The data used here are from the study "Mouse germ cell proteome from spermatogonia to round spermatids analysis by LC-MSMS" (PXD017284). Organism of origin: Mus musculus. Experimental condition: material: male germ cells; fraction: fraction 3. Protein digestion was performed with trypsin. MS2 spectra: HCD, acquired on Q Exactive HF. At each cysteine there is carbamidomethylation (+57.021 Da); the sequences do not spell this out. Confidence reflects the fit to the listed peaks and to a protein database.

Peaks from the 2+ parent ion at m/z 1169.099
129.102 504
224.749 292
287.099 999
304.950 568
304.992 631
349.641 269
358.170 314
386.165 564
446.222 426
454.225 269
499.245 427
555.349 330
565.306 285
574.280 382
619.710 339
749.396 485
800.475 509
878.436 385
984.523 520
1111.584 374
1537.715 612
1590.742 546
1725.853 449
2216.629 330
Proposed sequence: DGNVLLHEMQIQHPTASLIAK with a sodium ion in place of a proton (+21.982 Da); the site is not settled (prob. 30%); or DGNVLLHEMQIQHPTASIIAK with a sodium ion in place of a proton (+21.982 Da) (unlocalised) (prob. 10%)
Ions assigned (top candidate):
- 129.10: y1-H2O
- 287.10: b3
- 358.17: a4
- 386.17: b4
- 499.25: b5
- 749.40: b7
- 800.48: y8
- 1111.58: y20²⁺
- 1537.72: b13
- 1725.85: y15